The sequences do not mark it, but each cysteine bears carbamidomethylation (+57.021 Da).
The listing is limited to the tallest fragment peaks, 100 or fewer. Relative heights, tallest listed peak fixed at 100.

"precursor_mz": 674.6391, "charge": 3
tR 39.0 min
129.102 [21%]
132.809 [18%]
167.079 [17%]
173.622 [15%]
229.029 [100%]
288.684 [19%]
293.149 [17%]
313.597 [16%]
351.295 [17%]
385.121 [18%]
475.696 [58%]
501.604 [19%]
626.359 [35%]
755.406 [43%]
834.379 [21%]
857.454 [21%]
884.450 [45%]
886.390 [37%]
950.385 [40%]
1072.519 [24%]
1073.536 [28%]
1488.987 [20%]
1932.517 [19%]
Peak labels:
950.385	y7+
475.696	y7++
626.359	b5+
755.406	b6+
884.450	b7+
886.390	y7-CH4SO+
Candidate peptides:
1. RILNEEETSPQCQM[Oxidation]DR (strong, 90%)
Modifications: oxidation on M14
Monoisotopic mass: 2020.8942 Da
Error: +0.6 ppm
Share of listed intensity explained: 39%
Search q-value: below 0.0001
Measured neutral mass: 2020.895 Da

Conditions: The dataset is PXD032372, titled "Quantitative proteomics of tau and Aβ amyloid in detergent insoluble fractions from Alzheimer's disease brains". The material is from Homo sapiens. Conditions of this sample: material: frontal cortex; clinical group: Alzheimer's disease. The proteins had been digested by trypsin. Fragment spectra were generated by HCD and measured on Orbitrap Eclipse.